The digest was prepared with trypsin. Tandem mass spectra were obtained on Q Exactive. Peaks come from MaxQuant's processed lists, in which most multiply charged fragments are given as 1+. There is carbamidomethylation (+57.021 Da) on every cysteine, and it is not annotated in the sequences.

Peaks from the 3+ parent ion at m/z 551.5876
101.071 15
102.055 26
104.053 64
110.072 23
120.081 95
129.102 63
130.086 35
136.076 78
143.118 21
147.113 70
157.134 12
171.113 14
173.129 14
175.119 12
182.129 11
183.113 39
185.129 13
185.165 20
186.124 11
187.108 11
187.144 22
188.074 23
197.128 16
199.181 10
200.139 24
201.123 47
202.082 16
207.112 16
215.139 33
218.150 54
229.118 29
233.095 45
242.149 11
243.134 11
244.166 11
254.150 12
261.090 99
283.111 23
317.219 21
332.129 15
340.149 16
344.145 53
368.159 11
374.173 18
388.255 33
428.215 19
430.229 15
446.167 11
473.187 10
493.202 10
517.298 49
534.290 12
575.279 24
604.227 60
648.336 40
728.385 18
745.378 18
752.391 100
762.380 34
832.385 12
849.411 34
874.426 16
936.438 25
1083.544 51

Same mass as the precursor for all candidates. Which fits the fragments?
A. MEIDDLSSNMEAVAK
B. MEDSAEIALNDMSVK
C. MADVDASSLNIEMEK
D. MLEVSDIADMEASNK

Answer: A

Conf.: 0.99
Peak annotations:
ion	m/z
Imm-E	102.055
Imm-M	104.053
y1-H2O	129.102
y1-NH3	130.086
y1	147.113
y2-H2O	200.139
y2-NH3	201.123
y2	218.150
a2	233.095
int. AVA	242.149
b2	261.090
y3	317.219
int. MEA	332.129
int. IDD	344.145
b3	374.173
y4	388.255
int. NMEA	446.167
int. EIDD	473.187
y5	517.298
b5	604.227
y6	648.336
y7	762.380
y8-NH3	832.385
y8	849.411
y9	936.438